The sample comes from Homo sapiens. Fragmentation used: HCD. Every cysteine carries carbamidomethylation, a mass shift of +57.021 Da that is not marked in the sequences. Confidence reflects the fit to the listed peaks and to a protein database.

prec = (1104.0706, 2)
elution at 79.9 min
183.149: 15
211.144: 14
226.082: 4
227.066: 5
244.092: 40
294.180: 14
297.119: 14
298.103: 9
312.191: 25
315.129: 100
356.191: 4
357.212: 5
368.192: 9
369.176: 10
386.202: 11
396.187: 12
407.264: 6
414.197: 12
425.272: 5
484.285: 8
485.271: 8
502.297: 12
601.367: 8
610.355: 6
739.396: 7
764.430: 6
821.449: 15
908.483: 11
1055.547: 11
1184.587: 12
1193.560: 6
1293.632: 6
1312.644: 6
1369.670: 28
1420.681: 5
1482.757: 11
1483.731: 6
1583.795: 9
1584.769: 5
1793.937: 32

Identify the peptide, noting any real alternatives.
QDAVPLTLGQEFSGYVQQVK [confident]

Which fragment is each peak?
y4+ (502.297), y5+ (601.367), y6+ (764.430), y7+ (821.449), y8+ (908.483), y9+ (1055.547), y10+ (1184.587), y11+ (1312.644), y12+ (1369.670), y13+ (1482.757), y14+ (1583.795), y16+ (1793.937), b2+ (244.092), b3+ (315.129), b4+ (414.197), y3-NH3+ (357.212), y4-H2O+ (484.285), y4-NH3+ (485.271), b2-H2O+ (226.082), b2-NH3+ (227.066), b3-H2O+ (297.119), b3-NH3+ (298.103), b4-H2O+ (396.187), a4+ (386.202), int PL-CO (183.149), int PL (211.144), int PLT-H2O (294.180), int PLT (312.191), int VQQ (356.191), int PLTL (425.272), int PLTLGQ (610.355)

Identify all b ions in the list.
b2, b3 and b4.